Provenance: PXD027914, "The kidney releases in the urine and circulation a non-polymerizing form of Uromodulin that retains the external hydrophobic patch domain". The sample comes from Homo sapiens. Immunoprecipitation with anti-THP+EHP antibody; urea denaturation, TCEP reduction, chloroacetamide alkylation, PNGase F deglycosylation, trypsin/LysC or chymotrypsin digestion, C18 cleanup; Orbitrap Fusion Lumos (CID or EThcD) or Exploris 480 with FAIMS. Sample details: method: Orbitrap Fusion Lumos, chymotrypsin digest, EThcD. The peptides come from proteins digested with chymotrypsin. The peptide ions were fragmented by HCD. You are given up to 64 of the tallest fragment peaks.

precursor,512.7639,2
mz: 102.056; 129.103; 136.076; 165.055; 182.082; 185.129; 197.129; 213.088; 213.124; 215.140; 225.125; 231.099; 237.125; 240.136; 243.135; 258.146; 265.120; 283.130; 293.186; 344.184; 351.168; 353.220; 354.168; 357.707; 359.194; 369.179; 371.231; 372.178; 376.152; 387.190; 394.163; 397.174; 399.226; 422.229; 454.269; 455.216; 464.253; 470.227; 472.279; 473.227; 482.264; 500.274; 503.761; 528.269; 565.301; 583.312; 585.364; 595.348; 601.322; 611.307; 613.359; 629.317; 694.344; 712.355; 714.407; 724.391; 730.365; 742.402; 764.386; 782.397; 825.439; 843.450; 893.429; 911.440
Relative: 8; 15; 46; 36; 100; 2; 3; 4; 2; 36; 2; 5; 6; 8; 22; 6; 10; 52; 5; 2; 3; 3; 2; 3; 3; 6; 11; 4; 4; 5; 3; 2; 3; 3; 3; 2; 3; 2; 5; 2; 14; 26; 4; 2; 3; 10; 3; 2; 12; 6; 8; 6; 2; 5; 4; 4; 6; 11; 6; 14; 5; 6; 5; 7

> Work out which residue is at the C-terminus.
Tyrosine (Y)

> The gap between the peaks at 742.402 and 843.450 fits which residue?
gap=101.048; residue=threonine (T); residue mass=101.048

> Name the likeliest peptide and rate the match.
LEKEIETY
Conf.: secure, 99%

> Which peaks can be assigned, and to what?
E immonium: 102.056
Y immonium: 136.076
y1: 182.082
int ET-H2O: 213.088
a2: 215.140
b2-H2O: 225.125
int ET: 231.099
int EK-H2O: 240.136
b2: 243.135
int EK: 258.146
y2-H2O: 265.120
y2: 283.130
int IET: 344.184
b3-H2O: 353.220
int EIE-H2O: 354.168
int EKE-H2O: 369.179
b3: 371.231
int EIE: 372.178
int EKE: 387.190
y3-H2O: 394.163
b7++: 422.229
a4: 472.279
int EIET: 473.227
b4-H2O: 482.264
b4: 500.274
prec-H2O++: 503.761
a5: 585.364
b5-H2O: 595.348
b5: 613.359
a6: 714.407
b6-H2O: 724.391
b6: 742.402
y6-H2O: 764.386
y6: 782.397
b7-H2O: 825.439
b7: 843.450
y7-H2O: 893.429
y7: 911.440